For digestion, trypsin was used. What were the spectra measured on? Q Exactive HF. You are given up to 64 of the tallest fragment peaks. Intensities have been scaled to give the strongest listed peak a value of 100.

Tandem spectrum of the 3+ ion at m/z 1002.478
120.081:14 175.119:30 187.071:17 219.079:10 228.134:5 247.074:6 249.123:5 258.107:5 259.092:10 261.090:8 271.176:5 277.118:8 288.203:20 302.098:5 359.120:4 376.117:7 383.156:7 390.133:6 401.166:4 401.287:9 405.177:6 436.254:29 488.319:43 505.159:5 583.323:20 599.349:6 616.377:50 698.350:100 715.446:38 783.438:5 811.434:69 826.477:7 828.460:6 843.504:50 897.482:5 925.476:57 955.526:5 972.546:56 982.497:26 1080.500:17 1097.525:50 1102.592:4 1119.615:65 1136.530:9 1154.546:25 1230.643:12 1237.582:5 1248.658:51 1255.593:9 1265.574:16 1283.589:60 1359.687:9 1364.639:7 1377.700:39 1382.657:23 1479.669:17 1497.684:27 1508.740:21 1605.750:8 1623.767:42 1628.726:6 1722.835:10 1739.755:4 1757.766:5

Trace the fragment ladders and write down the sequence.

From precursor m/z 1002.478 and charge 3+, the neutral mass comes to 3004.412 Da.

y series, C-terminal end first, starting from the mass of water plus a proton (19.018):
y1 175.119: +156.101 = R
y2 288.203: +113.084 = L/I
y3 401.287: +113.084 = L/I
y4 488.319: +87.032 = S
y5 616.377: +128.058 = Q
y6 715.446: +99.069 = V
y7 843.504: +128.058 = Q
y8 972.546: +129.042 = E
y9 1119.615: +147.069 = F
y10 1248.658: +129.043 = E
y11 1377.700: +129.042 = E
y12 1508.740: +131.040 = M
y13 1623.767: +115.027 = D
y14 1722.835: +99.068 = V
The gap from the last y ion to the whole peptide (MH+) is 1282.58, which corresponds to a gap that this step does not resolve

For the b series, read from the N-terminus and start from a proton (1.007):
b1 436.254: +435.247 = M with the terminal +304.21
b2 583.323: +147.069 = F
b3 698.350: +115.027 = D
b4 811.434: +113.084 = L/I
b5 925.476: +114.042 = N
b6 982.497: +57.021 = G
b7 1097.525: +115.028 = D
b8 1154.546: +57.021 = G
b9 1283.589: +129.043 = E
b10 1382.657: +99.068 = V
b11 1497.684: +115.027 = D
b12 1628.726: +131.042 = M
b13 1757.766: +129.040 = E

The peptide that matches is (+304.21)-MFDLNGDGEVDMEEFEQVQSIIR, with a calculated mass of 3004.412 Da. Note that the steps do not separate L from I.

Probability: 0.99
Annotation: 698.35 (b3) | 811.43 (b4) | 1119.62 (y9) | 1283.59 (b9) | 925.48 (b5) | 972.55 (y8) | 1248.66 (y10) | 843.50 (y7) | 1097.53 (b7) | 616.38 (y5) | 488.32 (y4) | 1623.77 (y13) | 1377.70 (y11) | 715.45 (y6) | 175.12 (y1) | 436.25 (b1) | 1497.68 (b11) | 982.50 (b6) | 1154.55 (b8) | 1382.66 (b10) | 1508.74 (y12) | 583.32 (b2) | 288.20 (y2) | 187.07 (int. GE) | 1479.67 (b11-H2O) | 1080.50 (b7-NH3) | 1265.57 (b9-H2O) | 120.08 (imm(F)) | 1230.64 (y10-H2O) | 1722.84 (y14) | 219.08 (int. DM-CO) | 259.09 (int. EE) | 1255.59 (a9) | 1136.53 (b8-H2O) | 1359.69 (y11-H2O) | 401.29 (y3) | 261.09 (int. ME) | 277.12 (int. EF) | 1605.75 (y13-H2O) | 1364.64 (b10-H2O) | 826.48 (y7-NH3) | 376.12 (int. DME) | 599.35 (y5-NH3) | 247.07 (int. DM) | 390.13 (int. MEE) | 1628.73 (b12) | 405.18 (int. FEQ) | 228.13 (int. LN) | 897.48 (a5) | 302.10 (int. DGE) | 258.11 (int. EQ) | 271.18 (y2-NH3) | 505.16 (int. DMEE) | 249.12 (int. EF-CO) | 1757.77 (b13) | 955.53 (y8-NH3) | 783.44 (a4) | 401.17 (int. DGEV) | 1102.59 (y9-NH3) | 359.12 (int. GDGE) | 1739.76 (b13-H2O)